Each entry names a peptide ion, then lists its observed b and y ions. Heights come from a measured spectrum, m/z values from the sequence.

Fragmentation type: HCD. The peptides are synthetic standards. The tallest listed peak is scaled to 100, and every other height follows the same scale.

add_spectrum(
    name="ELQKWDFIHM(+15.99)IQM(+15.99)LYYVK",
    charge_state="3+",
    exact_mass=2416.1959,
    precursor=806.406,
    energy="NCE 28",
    peaks=[(147.113,27,"y(1)"),(243.134,8,"b(2)"),(246.181,15,"y(2)"),(371.193,12,"b(3)"),(409.245,13,"y(3)"),(572.308,11,"y(4)"),(599.306,13,"b(9) 2+"),(672.824,18,"b(10) 2+"),(679.336,23,"y(10) 2+"),(685.367,4,"b(5)"),(685.392,4,"y(5)"),(729.366,10,"b(11) 2+"),(793.395,4,"b(12) 2+"),(800.394,100,"b(6)"),(809.412,13,"y(12) 2+"),(832.427,8,"y(6)"),(866.913,18,"b(13) 2+"),(866.925,18,"y(13) 2+"),(923.455,17,"b(14) 2+"),(947.462,4,"b(7)"),(959.965,29,"y(14) 2+"),(960.486,40,"y(7)"),(1004.987,11,"b(15) 2+"),(1024.013,22,"y(15) 2+"),(1060.546,12,"b(8)"),(1073.570,13,"y(8)"),(1086.518,9,"b(16) 2+"),(1088.042,5,"y(16) 2+"),(1136.052,4,"b(17) 2+"),(1220.605,12,"y(9)")]
)

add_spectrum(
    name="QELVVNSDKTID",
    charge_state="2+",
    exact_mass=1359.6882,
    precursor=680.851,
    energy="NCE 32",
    peaks=[(134.045,7,"y(1)"),(247.129,21,"y(2)"),(258.108,97,"b(2)"),(371.193,90,"b(3)"),(470.261,32,"b(4)"),(476.271,25,"y(4)"),(552.301,12,"y(10) 2+"),(569.329,8,"b(5)"),(678.330,27,"y(6)"),(792.373,68,"y(7)"),(885.431,7,"b(8)"),(891.442,100,"y(8)"),(990.510,29,"y(9)"),(1103.594,27,"y(10)"),(1114.574,7,"b(10)")]
)

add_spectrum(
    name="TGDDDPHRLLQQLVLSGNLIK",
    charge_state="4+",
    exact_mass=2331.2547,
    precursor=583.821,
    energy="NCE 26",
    peaks=[(147.113,3,"y(1)"),(159.076,3,"b(2)"),(260.197,2,"y(2)"),(274.103,3,"b(3)"),(316.192,3,"y(6) 2+"),(372.734,7,"y(7) 2+"),(389.130,3,"b(4)"),(459.557,31,"b(12) 3+"),(487.324,2,"y(4)"),(497.251,12,"b(13) 3+"),(504.157,23,"b(5)"),(530.274,5,"b(14) 3+"),(544.345,14,"y(5)"),(560.773,2,"b(10) 2+"),(567.969,1,"b(15) 3+"),(610.375,24,"y(16) 3+"),(624.802,14,"b(11) 2+"),(631.377,44,"y(6)"),(688.831,100,"b(12) 2+"),(725.402,11,"y(19) 3+"),(744.461,73,"y(7)"),(745.373,61,"b(13) 2+"),(794.908,21,"b(14) 2+"),(843.530,30,"y(8)"),(851.450,2,"b(15) 2+"),(956.614,4,"y(9)"),(980.498,1,"b(18) 2+"),(1007.454,1,"b(9)"),(1120.538,2,"b(10)")]
)

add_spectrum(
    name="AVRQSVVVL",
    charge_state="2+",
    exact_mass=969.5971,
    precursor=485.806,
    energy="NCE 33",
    peaks=[(132.102,17,"y(1)"),(171.113,1,"b(2)"),(231.170,24,"y(2)"),(271.656,2,"b(5) 2+"),(321.190,5,"b(6) 2+"),(327.214,4,"b(3)"),(330.239,1,"y(3)"),(370.724,1,"b(7) 2+"),(455.272,2,"b(4)"),(542.305,9,"b(5)"),(641.373,61,"b(6)"),(740.441,100,"b(7)"),(800.499,1,"y(7)"),(839.510,16,"b(8)")]
)

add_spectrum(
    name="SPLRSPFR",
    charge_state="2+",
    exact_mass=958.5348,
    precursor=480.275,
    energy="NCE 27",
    peaks=[(175.119,100,"y(1)"),(185.092,16,"b(2)"),(298.176,5,"b(3)"),(319.685,4,"b(6) 2+"),(331.690,5,"y(5) 2+"),(388.232,10,"y(6) 2+"),(393.219,8,"b(7) 2+"),(419.240,16,"y(3)"),(436.759,8,"y(7) 2+"),(454.277,18,"b(4)"),(506.272,44,"y(4)"),(541.309,14,"b(5)"),(785.430,73,"b(7)")]
)

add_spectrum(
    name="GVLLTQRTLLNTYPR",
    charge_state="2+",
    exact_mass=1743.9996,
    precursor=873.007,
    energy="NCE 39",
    peaks=[(157.097,42,"b(2)"),(175.119,60,"y(1)"),(270.181,100,"b(3)"),(272.172,59,"y(2)"),(435.235,12,"y(3)"),(484.313,7,"b(5)"),(536.283,15,"y(4)"),(650.326,21,"y(5)"),(655.893,7,"b(12) 2+"),(681.878,7,"y(11) 2+"),(763.410,21,"y(6)"),(768.473,12,"b(7)"),(876.494,22,"y(7)"),(977.541,40,"y(8)"),(982.604,16,"b(9)"),(1095.688,15,"b(10)"),(1209.731,11,"b(11)"),(1310.779,11,"b(12)"),(1473.842,8,"b(13)")]
)

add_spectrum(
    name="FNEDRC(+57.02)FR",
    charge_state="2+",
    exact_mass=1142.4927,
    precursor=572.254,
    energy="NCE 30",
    peaks=[(175.119,27,"y(1)"),(262.119,19,"b(2)"),(319.663,100,"y(4) 2+"),(322.187,8,"y(2)"),(377.177,47,"y(5) 2+"),(391.161,3,"b(3)"),(441.698,5,"y(6) 2+"),(482.218,14,"y(3)"),(498.719,10,"y(7) 2+"),(506.188,3,"b(4)"),(638.319,3,"y(4)"),(662.289,5,"b(5)"),(753.346,2,"y(5)"),(969.388,11,"b(7)")]
)

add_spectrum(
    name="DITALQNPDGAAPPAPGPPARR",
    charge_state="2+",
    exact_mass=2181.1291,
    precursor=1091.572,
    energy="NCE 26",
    peaks=[(175.119,4,"y(1)"),(401.203,4,"b(4)"),(514.287,5,"b(5)"),(607.841,100,"y(13) 2+"),(642.346,4,"b(6)"),(713.881,7,"y(15) 2+"),(750.437,2,"y(7)"),(756.389,12,"b(7)"),(770.903,5,"y(16) 2+"),(968.468,12,"b(9)"),(1015.580,10,"y(10)"),(1034.058,55,"y(21) 2+"),(1096.527,2,"b(11)"),(1167.564,4,"b(12)"),(1214.675,26,"y(13)")]
)

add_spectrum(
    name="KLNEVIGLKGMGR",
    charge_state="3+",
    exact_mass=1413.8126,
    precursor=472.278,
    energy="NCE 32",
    peaks=[(175.119,43,"y(1)"),(232.140,5,"y(2)"),(242.186,19,"b(2)"),(274.652,17,"y(5) 2+"),(331.194,6,"y(6) 2+"),(356.229,2,"b(3)"),(359.705,14,"y(7) 2+"),(363.181,6,"y(3)"),(416.247,9,"y(8) 2+"),(420.202,100,"y(4)"),(465.781,15,"y(9) 2+"),(485.272,7,"b(4)"),(530.303,15,"y(10) 2+"),(548.297,42,"y(5)"),(584.340,14,"b(5)"),(587.324,43,"y(11) 2+"),(643.866,27,"y(12) 2+"),(661.381,9,"y(6)"),(697.424,3,"b(6)"),(754.446,11,"b(7)"),(867.530,3,"b(8)"),(930.555,7,"y(9)"),(1059.598,3,"y(10)")]
)

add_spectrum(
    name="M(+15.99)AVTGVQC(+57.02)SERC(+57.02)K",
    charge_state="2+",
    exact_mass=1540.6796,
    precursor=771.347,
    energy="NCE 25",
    peaks=[(219.080,51,"b(2)"),(318.148,84,"b(3)"),(419.196,14,"b(4)"),(463.245,19,"y(3)"),(575.286,20,"b(6)"),(612.777,27,"y(10) 2+"),(662.311,33,"y(11) 2+"),(679.319,21,"y(5)"),(703.344,20,"b(7)"),(967.408,35,"y(7)"),(1066.477,23,"y(8)"),(1123.498,42,"y(9)"),(1224.546,100,"y(10)"),(1235.551,13,"b(11)"),(1323.614,16,"y(11)")]
)

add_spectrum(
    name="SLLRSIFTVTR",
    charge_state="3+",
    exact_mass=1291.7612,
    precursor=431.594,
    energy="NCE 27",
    peaks=[(175.119,5,"y(1)"),(188.121,1,"y(3) 2+"),(201.123,13,"b(2)"),(235.658,1,"b(4) 2+"),(238.645,2,"y(4) 2+"),(276.167,12,"y(2)"),(279.174,1,"b(5) 2+"),(312.179,3,"y(5) 2+"),(314.207,1,"b(3)"),(335.716,1,"b(6) 2+"),(375.235,21,"y(3)"),(409.250,1,"b(7) 2+"),(459.774,1,"b(8) 2+"),(470.309,4,"b(4)"),(476.283,47,"y(4)"),(490.288,6,"y(8) 2+"),(546.830,100,"y(9) 2+"),(557.341,10,"b(5)"),(603.372,6,"y(10) 2+"),(623.351,25,"y(5)"),(670.425,26,"b(6)"),(736.435,1,"y(6)"),(817.493,8,"b(7)"),(823.467,2,"y(7)"),(918.541,2,"b(8)")]
)

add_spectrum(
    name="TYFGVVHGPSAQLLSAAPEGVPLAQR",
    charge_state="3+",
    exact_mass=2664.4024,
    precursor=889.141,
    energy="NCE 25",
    peaks=[(175.119,2,"y(1)"),(265.118,2,"b(2)"),(483.772,39,"y(9) 2+"),(519.291,8,"y(10) 2+"),(584.352,24,"y(5)"),(622.807,9,"b(12) 2+"),(679.349,20,"b(13) 2+"),(735.891,12,"b(14) 2+"),(740.441,7,"y(7)"),(779.407,6,"b(15) 2+"),(804.404,3,"b(7)"),(814.925,5,"b(16) 2+"),(850.444,9,"b(17) 2+"),(861.425,3,"b(8)"),(869.484,4,"y(8)"),(966.537,100,"y(9)"),(1037.574,14,"y(10)"),(1108.611,7,"y(11)"),(1195.643,8,"y(12)"),(1244.606,6,"b(12)"),(1357.690,5,"b(13)"),(1470.774,2,"b(14)"),(1699.880,7,"b(17)")]
)